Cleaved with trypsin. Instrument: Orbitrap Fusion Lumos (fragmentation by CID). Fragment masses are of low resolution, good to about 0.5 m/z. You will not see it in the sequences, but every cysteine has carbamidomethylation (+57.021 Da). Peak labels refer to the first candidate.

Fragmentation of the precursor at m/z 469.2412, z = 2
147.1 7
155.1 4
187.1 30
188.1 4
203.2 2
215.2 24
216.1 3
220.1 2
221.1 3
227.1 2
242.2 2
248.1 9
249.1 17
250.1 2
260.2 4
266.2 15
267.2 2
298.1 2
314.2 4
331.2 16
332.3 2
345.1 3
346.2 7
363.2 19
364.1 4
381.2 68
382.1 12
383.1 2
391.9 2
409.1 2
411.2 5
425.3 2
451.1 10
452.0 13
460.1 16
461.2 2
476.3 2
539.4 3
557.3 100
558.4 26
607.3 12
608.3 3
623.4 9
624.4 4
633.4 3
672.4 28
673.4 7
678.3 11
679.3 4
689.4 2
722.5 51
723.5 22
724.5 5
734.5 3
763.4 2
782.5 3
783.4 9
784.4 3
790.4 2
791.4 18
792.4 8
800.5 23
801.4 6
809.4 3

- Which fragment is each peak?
  147.1 (y(1)), 260.2 (y(2)), 331.2 (y(3)), 557.3 (y(5)), 672.4 (y(6)), 800.5 (y(7)), 266.2 (b(2)), 381.2 (b(3)), 607.3 (b(5)), 678.3 (b(6)), 791.4 (b(7)), 242.2 (y(2)-H2O), 314.2 (y(3)-NH3), 539.4 (y(5)-H2O), 782.5 (y(7)-H2O), 783.4 (y(7)-NH3), 248.1 (b(2)-H2O), 249.1 (b(2)-NH3), 363.2 (b(3)-H2O), 382.1 (b(3) isotope), 558.4 (y(5) isotope), 608.3 (b(5) isotope), 673.4 (y(6) isotope), 679.3 (b(6) isotope), 784.4 (y(7)-NH3 isotope), 792.4 (b(7) isotope), 801.4 (y(7) isotope)

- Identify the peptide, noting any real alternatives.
  HQDPEALK
Estimated confidence: very strong

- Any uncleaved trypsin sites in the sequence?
  None.